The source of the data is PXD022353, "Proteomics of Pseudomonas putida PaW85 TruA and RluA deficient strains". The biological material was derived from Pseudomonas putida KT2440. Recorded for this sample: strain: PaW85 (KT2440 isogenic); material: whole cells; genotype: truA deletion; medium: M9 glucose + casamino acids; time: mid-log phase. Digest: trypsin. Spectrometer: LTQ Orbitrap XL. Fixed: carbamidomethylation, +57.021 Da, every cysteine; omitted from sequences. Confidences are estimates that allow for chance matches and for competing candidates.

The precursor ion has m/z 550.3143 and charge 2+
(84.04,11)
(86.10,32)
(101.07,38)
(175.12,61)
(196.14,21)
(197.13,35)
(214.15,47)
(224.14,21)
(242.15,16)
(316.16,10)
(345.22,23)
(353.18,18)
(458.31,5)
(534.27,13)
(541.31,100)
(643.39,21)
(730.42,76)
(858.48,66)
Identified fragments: 541.31 precursor-H2O 2+, 730.42 y7, 858.48 y8, 175.12 y1, 214.15 a2, 101.07 a1, 86.10 imm. L/I, 345.22 y3, 224.14 b2-H2O, 643.39 y6, 353.18 b3-NH3, 242.15 b2, 84.04 imm. Q-NH3
Sequence: QLQSGQIAVR
Conf.: very high
Modifications: none; Molecular formula: C46H82N16O15; Calculated monoisotopic mass: 1098.6146 Da; Matched intensity: 86%; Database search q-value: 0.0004; Source protein: Uncharacterized protein (PP_3106, Q88I93); Precursor neutral mass: 1098.614 Da